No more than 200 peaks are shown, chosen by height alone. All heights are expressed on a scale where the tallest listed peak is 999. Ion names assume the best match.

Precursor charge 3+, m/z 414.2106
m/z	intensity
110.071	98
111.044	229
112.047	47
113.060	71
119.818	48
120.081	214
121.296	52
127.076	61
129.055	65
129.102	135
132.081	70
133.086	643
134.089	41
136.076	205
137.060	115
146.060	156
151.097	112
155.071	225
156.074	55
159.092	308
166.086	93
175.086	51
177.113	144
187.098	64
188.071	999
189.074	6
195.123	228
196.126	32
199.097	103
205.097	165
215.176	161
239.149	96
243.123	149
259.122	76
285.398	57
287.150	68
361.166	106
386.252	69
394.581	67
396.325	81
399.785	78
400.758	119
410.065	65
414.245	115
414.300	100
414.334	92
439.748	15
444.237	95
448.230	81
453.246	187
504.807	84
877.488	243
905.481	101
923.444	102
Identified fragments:
m/z 136.08: Y immonium
m/z 159.09: W immonium
m/z 205.10: y1
m/z 386.25: b3
m/z 444.24: b7-H2O++
m/z 453.25: b7++
m/z 877.49: a7
m/z 905.48: b7
Matches:
  KTRDQYLMW 0.90
Mods: none
Chemical formula: C56H85N15O15S
Precursor error: +2.4 ppm
Bond coverage: 3 of 8
Observed mass: 1239.610 Da

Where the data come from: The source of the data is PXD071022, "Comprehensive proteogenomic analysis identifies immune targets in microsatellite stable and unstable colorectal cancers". Sample from Homo sapiens. Sample details: material: primary tumor tissue (colon); clinical group: colorectal adenocarcinoma; extract: HLA class I peptides (W6/32 immunoprecipitation). No protease was added before measurement. Tandem mass spectra were obtained on Orbitrap Ascend.